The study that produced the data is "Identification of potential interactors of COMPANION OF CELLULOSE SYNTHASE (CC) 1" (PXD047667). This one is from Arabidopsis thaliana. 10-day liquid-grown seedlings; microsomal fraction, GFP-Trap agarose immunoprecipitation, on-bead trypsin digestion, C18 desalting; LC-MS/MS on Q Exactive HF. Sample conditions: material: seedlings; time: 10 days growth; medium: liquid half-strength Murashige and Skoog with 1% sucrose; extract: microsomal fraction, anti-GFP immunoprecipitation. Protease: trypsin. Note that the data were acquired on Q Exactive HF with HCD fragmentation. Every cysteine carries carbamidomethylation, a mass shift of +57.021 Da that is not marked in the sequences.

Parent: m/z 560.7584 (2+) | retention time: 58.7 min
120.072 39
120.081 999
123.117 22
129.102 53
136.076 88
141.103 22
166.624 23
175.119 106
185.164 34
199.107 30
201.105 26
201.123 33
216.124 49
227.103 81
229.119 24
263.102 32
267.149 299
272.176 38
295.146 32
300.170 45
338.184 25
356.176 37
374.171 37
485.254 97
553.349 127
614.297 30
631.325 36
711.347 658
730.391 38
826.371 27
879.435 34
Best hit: FFDPEFYR
Certainty: 0.99
Close rivals: n/a
Molecular formula: C56H69N11O14
Precursor mass error: -0.3 ppm
Intensity explained: 80%
Labelled peaks: 120.081: Imm-F, 136.076: Imm-Y, 175.119: y1, 199.107: int. PE-CO, 227.103: int. PE, 263.102: int. FD, 267.149: a2, 295.146: b2, 338.184: y2, 356.176: y5++, 374.171: int. PEF, 485.254: y3, 614.297: y4, 711.347: y5, 826.371: y6